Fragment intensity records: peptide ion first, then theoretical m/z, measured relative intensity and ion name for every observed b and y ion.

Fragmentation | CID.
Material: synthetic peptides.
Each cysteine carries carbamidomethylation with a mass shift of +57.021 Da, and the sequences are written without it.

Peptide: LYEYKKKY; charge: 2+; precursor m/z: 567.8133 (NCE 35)
182.081 → 20 "y1"
277.155 → 160 "b2"
310.176 → 110 "y2"
365.218 → 10 "y5++"
406.197 → 80 "b3"
429.740 → 60 "y6++"
438.271 → 100 "y3"
477.276 → 999 "b7++"
511.271 → 360 "y7++"
697.356 → 30 "b5"
729.429 → 230 "y5"
825.451 → 120 "b6"
858.472 → 350 "y6"
953.545 → 40 "b7"
1021.535 → 40 "y7"

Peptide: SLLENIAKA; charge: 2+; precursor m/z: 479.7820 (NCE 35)
201.123 → 410 "b2"
201.639 → 30 "y4++"
218.150 → 230 "y2"
289.187 → 110 "y3"
314.207 → 130 "b3"
379.724 → 220 "y7++"
402.271 → 40 "y4"
435.258 → 919 "b8++"
436.266 → 30 "y8++"
443.250 → 100 "b4"
516.314 → 130 "y5"
557.293 → 40 "b5"
645.357 → 340 "y6"
670.377 → 150 "b6"
741.414 → 569 "b7"
758.441 → 999 "y7"
869.509 → 70 "b8"

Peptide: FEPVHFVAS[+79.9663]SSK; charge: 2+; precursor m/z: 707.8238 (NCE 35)
234.145 → 20 "y2"
277.118 → 120 "b2"
321.177 → 20 "y3"
374.171 → 10 "b3"
379.187 → 20 "b6++"
428.721 → 20 "b7++"
464.240 → 40 "b8++"
471.708 → 70 "y8++"
473.239 → 60 "b4"
488.175 → 30 "y4"
521.242 → 180 "y9++"
547.739 → 40 "b9++"
559.212 → 80 "y5"
569.768 → 999 "y10++"
591.255 → 50 "b10++"
610.298 → 589 "b5"
634.771 → 30 "b11++"
658.281 → 470 "y6"
757.367 → 40 "b6"
805.349 → 120 "y7"
856.435 → 110 "b7"
927.472 → 110 "b8"
942.408 → 100 "y8"
1041.476 → 40 "y9"
1094.471 → 10 "b9"
1138.529 → 130 "y10"
1181.503 → 30 "b10"
1267.572 → 20 "y11"
1268.535 → 20 "b11"

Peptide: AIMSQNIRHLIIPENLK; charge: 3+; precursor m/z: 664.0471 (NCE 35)
252.145 → 10 "y4++"
260.197 → 40 "y2"
316.169 → 20 "b3"
357.213 → 10 "y6++"
374.240 → 50 "y3"
403.201 → 30 "b4"
526.277 → 390 "b9++"
531.260 → 50 "b5"
538.827 → 30 "y9++"
582.819 → 739 "b10++"
600.335 → 420 "y5"
616.877 → 130 "y10++"
639.361 → 260 "b11++"
645.302 → 70 "b6"
673.419 → 20 "y11++"
695.903 → 300 "b12++"
713.419 → 290 "y6"
730.441 → 130 "y12++"
758.387 → 20 "b7"
794.470 → 50 "y13++"
808.951 → 90 "b14++"
826.503 → 480 "y7"
837.986 → 470 "y14++"
865.972 → 220 "b15++"
903.506 → 999 "y15++"
914.488 → 90 "b8"
922.514 → 160 "b16++"
939.587 → 80 "y8"
1051.547 → 60 "b9"
1076.646 → 40 "y9"
1164.631 → 20 "b10"
1277.715 → 20 "b11"
1390.799 → 40 "b12"

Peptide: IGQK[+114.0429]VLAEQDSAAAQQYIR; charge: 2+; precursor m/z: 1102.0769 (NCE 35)
451.266 → 150 "y3"
541.309 → 150 "b4"
561.781 → 40 "y10++"
579.325 → 300 "y4"
598.817 → 10 "b10++"
640.378 → 500 "b5"
642.333 → 30 "b11++"
690.331 → 70 "y12++"
707.383 → 480 "y5"
725.850 → 20 "y13++"
753.462 → 559 "b6"
778.421 → 739 "y6"
782.392 → 10 "y14++"
812.918 → 10 "b15++"
824.499 → 519 "b7"
831.926 → 30 "y15++"
849.458 → 669 "y7"
920.495 → 270 "y8"
953.541 → 649 "b8"
958.479 → 10 "b17++"
1007.527 → 819 "y9"
1017.024 → 50 "y17++"
1045.535 → 420 "y18++"
1081.600 → 240 "b9"
1122.554 → 500 "y10"
1196.627 → 380 "b10"
1250.612 → 679 "y11"
1283.659 → 100 "b11"
1354.696 → 270 "b12"
1379.655 → 859 "y12"
1425.733 → 370 "b13"
1450.692 → 999 "y13"
1496.770 → 280 "b14"
1563.776 → 799 "y14"
1624.829 → 160 "b15"
1662.845 → 280 "y15"
1752.887 → 100 "b16"
1915.951 → 60 "b17"

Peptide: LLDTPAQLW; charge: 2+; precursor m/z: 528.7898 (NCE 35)
205.097 → 529 "y1"
227.175 → 60 "b2"
318.181 → 749 "y2"
342.202 → 90 "b3"
443.250 → 819 "b4"
446.240 → 120 "y3"
517.277 → 110 "y4"
540.303 → 40 "b5"
611.340 → 100 "b6"
614.330 → 999 "y5"
715.377 → 90 "y6"
739.398 → 509 "b7"
830.404 → 70 "y7"
852.483 → 909 "b8"

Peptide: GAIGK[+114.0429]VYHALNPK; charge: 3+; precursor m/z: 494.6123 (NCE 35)
242.150 → 30 "b3"
340.198 → 20 "y6++"
421.730 → 40 "y7++"
471.293 → 50 "y4"
542.330 → 20 "y5"
592.333 → 100 "y9++"
620.844 → 999 "y10++"
640.378 → 20 "b6"
677.385 → 210 "y11++"
679.389 → 10 "y6"

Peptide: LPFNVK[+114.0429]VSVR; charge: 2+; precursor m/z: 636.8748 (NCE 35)
211.144 → 30 "b2"
274.187 → 30 "y2"
358.213 → 40 "b3"
361.219 → 170 "y3"
401.251 → 20 "y6++"
407.235 → 10 "b6++"
456.769 → 20 "b7++"
458.272 → 80 "y7++"
460.288 → 240 "y4"
472.255 → 60 "b4"
500.285 → 20 "b8++"
531.806 → 170 "y8++"
549.819 → 30 "b9++"
571.324 → 200 "b5"
580.333 → 999 "y9++"
702.426 → 370 "y5"
801.494 → 150 "y6"
813.462 → 80 "b6"
912.530 → 80 "b7"
915.537 → 230 "y7"
999.562 → 20 "b8"
1062.605 → 150 "y8"
1098.631 → 40 "b9"
1159.658 → 20 "y9"

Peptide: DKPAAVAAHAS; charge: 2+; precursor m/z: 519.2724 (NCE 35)
244.129 → 80 "b2"
314.146 → 30 "y3"
385.183 → 30 "y4"
397.711 → 250 "y9++"
412.219 → 20 "b4"
431.233 → 140 "b9++"
456.220 → 110 "y5"
461.759 → 230 "y10++"
466.751 → 250 "b10++"
483.256 → 40 "b5"
555.289 → 80 "y6"
582.325 → 70 "b6"
626.326 → 60 "y7"
653.362 → 20 "b7"
697.363 → 40 "y8"
724.399 → 40 "b8"
794.416 → 999 "y9"
861.458 → 20 "b9"

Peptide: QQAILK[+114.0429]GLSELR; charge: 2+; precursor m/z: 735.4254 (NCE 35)
257.124 → 30 "b2"
288.203 → 170 "y2"
328.162 → 30 "b3"
417.246 → 120 "y3"
427.248 → 20 "b7++"
441.246 → 40 "b4"
458.764 → 30 "y7++"
504.278 → 360 "y4"
515.306 → 90 "y8++"
527.306 → 30 "b9++"
554.330 → 60 "b5"
571.848 → 160 "y9++"
591.828 → 40 "b10++"
607.367 → 90 "y10++"
617.362 → 80 "y5"
648.370 → 20 "b11++"
671.396 → 70 "y11++"
674.383 → 999 "y6"
796.468 → 150 "b6"
853.489 → 30 "b7"
916.521 → 400 "y7"
966.573 → 90 "b8"
1029.605 → 490 "y8"
1053.605 → 50 "b9"
1142.689 → 80 "y9"
1182.648 → 50 "b10"
1213.726 → 130 "y10"
1295.732 → 60 "b11"
1341.785 → 10 "y11"